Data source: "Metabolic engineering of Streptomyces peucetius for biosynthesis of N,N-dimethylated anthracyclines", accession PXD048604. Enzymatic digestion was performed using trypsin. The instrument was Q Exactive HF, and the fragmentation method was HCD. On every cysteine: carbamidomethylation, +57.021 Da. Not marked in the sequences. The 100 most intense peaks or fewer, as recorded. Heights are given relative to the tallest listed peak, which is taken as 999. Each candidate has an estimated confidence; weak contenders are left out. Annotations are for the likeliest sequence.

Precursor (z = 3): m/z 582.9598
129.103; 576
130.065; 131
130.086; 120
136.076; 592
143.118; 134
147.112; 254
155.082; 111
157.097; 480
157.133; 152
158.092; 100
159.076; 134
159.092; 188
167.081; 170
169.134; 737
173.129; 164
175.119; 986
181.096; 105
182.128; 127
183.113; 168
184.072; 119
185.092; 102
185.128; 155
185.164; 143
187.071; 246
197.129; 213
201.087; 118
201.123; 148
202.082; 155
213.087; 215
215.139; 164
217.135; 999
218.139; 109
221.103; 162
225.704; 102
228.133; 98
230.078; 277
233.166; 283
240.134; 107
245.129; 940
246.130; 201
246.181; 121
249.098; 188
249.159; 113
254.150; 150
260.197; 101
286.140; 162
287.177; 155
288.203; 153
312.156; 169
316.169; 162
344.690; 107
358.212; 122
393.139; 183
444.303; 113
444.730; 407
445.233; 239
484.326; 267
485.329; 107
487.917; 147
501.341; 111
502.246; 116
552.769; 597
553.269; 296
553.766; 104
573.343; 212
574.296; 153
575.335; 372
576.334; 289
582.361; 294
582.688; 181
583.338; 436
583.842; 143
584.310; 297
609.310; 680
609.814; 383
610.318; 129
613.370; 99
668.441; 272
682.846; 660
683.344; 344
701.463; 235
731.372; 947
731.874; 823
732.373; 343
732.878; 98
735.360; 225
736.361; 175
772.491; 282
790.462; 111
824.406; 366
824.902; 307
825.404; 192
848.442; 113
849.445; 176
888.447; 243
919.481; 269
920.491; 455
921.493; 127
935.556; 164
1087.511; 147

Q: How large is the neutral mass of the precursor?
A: A neutral mass of 1745.858 Da follows from (m/z − 1.00728) × 3.

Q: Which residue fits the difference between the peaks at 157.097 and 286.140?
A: The difference is 129.043, which corresponds to glutamate (E), residue mass 129.043.

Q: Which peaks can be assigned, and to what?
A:
| m/z | ion |
|---|---|
| 175.119 | y1 +R |
| 444.303 | y3 +LR |
| 573.343 | y4 +E |
| 287.177 | y4++ |
| 344.690 | y5++ +D |
| 888.447 | y7 +AE |
| 444.730 | y7++ |
| 502.246 | y8++ +D |
| 552.769 | y9++ +T |
| 609.310 | y10++ +I |
| 682.846 | y11++ +F |
| 731.372 | y12++ +P |
| 487.917 | y12+++ |
| 824.406 | y14++ +GE |
| 157.097 | b2 +VG |
| 286.140 | b3 +E |
| 158.092 | y1-NH3 |
| 1087.511 | y9-NH3 |
| 129.103 | a2 |
| 358.212 | int(PFI) |
| 445.233 | y7++ iso1 |
| 553.269 | y9++ iso1 |
| 553.766 | y9++ iso2 |
| 609.814 | y10++ iso1 |
| 610.318 | y10++ iso2 |
| 683.344 | y11++ iso1 |
| 731.874 | y12++ iso1 |
| 732.373 | y12++ iso2 |
| 732.878 | y12++ iso3 |
| 824.902 | y14++ iso1 |
| 825.404 | y14++ iso2 |

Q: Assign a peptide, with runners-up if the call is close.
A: VGEPFITDAEDELRR (prob. 0.99)
Further peaks fit a co-eluting peptide: LMALCPGFVR, charge 2, m/z 582.31; its peaks: b3 316.169, y5 575.335, y6 735.360, y7 848.442, y8 919.481